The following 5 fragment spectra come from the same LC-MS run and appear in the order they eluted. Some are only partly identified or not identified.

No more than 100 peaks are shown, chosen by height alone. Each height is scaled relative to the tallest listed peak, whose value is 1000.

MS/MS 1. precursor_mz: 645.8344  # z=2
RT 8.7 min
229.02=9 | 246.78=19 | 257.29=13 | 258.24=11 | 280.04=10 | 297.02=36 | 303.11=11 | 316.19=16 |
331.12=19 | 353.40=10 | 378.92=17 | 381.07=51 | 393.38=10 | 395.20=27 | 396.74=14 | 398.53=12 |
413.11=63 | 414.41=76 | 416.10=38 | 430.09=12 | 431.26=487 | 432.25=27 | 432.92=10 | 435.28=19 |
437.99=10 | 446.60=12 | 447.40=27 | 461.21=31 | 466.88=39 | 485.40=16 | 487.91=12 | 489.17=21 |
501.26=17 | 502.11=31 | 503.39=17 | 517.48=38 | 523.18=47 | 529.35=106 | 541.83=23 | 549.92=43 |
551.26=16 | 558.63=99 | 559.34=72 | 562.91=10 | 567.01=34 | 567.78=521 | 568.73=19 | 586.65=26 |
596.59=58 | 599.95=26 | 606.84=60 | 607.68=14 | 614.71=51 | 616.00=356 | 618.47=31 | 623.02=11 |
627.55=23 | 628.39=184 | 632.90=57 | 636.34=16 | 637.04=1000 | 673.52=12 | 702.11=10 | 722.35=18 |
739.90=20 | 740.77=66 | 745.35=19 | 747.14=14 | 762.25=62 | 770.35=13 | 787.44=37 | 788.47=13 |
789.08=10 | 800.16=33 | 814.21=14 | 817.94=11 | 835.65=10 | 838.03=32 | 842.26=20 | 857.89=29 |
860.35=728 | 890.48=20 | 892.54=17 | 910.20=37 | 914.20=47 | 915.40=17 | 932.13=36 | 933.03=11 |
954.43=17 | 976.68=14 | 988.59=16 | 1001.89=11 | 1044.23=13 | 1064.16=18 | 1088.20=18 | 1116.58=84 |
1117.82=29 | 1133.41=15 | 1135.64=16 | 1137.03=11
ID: [TMT6plex]-EGIPPDQQR with a sodium ion in place of a proton (+21.982 Da); the site is not settled [high]
Matched peaks:
y3 431.26
y4 567.78
y6 762.25
y8 2+ 466.88
b2 416.10
b3 529.35
b6 860.35
b8 1116.58
y3-H2O 413.11
b6-H2O 842.26
p-H2O 2+ 637.04
y3 M+1 432.25
y4 M+1 568.73

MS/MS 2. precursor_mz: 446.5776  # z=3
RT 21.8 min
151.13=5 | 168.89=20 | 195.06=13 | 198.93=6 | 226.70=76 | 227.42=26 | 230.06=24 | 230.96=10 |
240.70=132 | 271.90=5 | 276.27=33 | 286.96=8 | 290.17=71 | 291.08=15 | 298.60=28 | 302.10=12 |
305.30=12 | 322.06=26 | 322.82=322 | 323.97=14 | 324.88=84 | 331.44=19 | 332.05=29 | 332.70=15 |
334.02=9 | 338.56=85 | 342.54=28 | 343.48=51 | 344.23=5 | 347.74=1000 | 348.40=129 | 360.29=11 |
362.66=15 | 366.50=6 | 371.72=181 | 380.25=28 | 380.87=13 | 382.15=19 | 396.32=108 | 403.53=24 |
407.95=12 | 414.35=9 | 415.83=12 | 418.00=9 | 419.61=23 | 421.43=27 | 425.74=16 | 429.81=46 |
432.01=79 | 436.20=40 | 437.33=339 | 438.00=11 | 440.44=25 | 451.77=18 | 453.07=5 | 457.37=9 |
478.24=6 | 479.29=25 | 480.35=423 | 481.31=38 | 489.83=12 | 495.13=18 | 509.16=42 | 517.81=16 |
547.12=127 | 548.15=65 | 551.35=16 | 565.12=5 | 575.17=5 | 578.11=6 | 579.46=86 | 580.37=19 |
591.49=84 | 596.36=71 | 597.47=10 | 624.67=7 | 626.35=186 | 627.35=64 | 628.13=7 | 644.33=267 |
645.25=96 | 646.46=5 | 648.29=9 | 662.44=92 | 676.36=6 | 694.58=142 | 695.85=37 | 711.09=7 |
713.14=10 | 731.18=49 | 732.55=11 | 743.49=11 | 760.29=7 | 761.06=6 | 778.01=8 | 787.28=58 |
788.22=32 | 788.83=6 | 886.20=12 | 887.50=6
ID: [TMT6plex]-LHVDPE[Dehydrated]NFR [high]
Order not shown by the fragments: L1-H2, N7-R9
Matched peaks:
y3 436.20
y5 644.33
y5 2+ 322.82
y6 2+ 380.25
y7 2+ 429.81
b2 480.35
b2 2+ 240.70
b3 579.46
b4 694.58
b4 2+ 347.74
b5 2+ 396.32
y5-H2O 626.35
b2 M+1 481.31
b3 M+1 580.37
y5 M+1 645.25

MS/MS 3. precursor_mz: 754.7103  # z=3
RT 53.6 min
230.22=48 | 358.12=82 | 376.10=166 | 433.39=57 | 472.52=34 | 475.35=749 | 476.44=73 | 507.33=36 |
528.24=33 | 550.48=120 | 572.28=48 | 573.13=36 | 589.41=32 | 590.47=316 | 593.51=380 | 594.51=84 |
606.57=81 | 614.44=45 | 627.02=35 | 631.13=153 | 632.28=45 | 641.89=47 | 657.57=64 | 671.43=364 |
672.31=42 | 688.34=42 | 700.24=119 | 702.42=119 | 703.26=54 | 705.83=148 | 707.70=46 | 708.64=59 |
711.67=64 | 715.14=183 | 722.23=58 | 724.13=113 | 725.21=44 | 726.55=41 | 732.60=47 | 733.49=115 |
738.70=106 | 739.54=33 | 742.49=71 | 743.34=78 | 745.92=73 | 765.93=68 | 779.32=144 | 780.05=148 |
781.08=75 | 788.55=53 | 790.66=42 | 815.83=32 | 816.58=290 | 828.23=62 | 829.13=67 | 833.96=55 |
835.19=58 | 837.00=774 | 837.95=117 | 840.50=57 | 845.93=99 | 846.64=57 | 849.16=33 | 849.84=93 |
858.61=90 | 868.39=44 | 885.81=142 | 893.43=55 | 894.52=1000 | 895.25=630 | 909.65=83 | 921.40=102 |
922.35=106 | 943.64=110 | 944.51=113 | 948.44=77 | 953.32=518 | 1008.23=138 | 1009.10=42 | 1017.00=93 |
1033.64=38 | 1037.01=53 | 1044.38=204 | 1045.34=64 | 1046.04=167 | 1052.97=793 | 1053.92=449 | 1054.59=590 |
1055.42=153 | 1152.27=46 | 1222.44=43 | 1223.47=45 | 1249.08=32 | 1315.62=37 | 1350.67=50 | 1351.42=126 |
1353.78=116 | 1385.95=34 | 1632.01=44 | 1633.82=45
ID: [TMT6plex]-QSGEAFVELESEDDVK[TMT6plex] + a sodium ion in place of a proton (+21.982 Da) (site open) [high]
Matched peaks:
y1 376.10
y2 475.35
y3 590.47
y6 921.40
y12 2+ 816.58
y14 2+ 909.65
y15 2+ 953.32
b1 358.12
b4 631.13
b5 702.42
b7 948.44
b8 2+ 550.48
b10 2+ 671.43
b11 2+ 715.14
b12 2+ 779.32
b13 2+ 837.00
b14 2+ 894.52
y3-H2O 572.28
y4-NH3 688.34
b11-H2O 2+ 705.83
y2 M+1 476.44
b4 M+1 632.28
b5 M+1 703.26

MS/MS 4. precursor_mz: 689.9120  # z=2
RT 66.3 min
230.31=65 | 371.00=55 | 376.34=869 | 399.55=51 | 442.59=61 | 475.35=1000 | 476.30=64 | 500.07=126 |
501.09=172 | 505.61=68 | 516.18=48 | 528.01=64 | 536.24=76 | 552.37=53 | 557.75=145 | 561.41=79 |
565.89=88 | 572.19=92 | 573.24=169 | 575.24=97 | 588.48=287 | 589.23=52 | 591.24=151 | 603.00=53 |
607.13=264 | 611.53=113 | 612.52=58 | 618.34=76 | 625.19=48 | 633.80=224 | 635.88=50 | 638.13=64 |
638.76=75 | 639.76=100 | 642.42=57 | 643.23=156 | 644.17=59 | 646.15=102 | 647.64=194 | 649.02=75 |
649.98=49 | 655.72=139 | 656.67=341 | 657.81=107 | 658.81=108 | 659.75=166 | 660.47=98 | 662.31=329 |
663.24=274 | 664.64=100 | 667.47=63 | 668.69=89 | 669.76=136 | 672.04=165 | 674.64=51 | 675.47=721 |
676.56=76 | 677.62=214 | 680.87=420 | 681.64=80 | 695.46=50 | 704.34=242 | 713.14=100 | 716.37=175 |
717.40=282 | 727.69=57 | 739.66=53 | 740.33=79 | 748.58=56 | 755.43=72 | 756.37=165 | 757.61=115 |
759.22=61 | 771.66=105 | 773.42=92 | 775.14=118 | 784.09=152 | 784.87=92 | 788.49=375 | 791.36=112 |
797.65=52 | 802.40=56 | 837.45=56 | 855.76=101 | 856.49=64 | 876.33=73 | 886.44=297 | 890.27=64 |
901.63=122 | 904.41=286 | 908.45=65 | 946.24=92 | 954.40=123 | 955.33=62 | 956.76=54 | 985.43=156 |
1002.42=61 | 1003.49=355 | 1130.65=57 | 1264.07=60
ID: TM[Oxidation]QTLLSLVK[TMT6plex] [very high]
Order not shown by the fragments: T1-M2, Q3-T4
Matched peaks:
y1 376.34
y2 475.35
y3 588.48
y4 675.47
y5 788.49
y6 901.63
y8 1130.65
y8 2+ 565.89
b5 591.24
b6 704.34
b7 791.36
b8 904.41
b9 1003.49
b5-H2O 573.24
b7-H2O 773.42
b8-H2O 886.44
p-H2O 2+ 680.87
y2 M+1 476.30
y4 M+1 676.56

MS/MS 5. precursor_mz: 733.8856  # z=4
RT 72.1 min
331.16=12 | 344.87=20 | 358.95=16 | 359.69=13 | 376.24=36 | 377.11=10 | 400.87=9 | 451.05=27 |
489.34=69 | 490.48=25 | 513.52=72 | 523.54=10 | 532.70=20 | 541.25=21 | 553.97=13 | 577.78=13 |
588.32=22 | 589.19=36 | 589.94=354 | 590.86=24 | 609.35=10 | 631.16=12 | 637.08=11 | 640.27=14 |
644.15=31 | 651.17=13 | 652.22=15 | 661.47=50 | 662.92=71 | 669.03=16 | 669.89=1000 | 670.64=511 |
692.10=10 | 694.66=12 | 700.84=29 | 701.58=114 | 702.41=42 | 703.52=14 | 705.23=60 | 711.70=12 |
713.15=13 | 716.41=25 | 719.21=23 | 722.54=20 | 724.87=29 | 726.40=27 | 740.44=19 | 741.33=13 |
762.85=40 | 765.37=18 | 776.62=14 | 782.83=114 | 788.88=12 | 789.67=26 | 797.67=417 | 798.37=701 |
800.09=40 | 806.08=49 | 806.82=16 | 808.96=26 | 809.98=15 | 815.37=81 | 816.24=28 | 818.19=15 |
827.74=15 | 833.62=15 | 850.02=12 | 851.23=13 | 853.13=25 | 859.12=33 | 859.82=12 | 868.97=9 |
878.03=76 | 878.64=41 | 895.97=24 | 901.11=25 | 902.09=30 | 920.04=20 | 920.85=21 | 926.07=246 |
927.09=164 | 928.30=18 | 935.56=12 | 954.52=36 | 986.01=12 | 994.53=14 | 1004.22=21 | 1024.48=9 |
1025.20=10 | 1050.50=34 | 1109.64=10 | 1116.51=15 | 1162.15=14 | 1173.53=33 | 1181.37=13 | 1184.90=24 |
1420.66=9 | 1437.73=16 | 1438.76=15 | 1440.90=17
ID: unidentified

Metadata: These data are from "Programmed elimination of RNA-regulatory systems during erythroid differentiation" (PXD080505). Species listed for the study: Homo sapiens and Mus musculus. Conditions of this sample: material: sorted blood reticulocytes; method: TMT multiplexed, SPS-MS3 with FAIMS; fraction: BPRP fraction 04. Protease used: trypsin. The fragmentation method was CID. Low-resolution MS/MS; allow 0.5 m/z on fragment masses.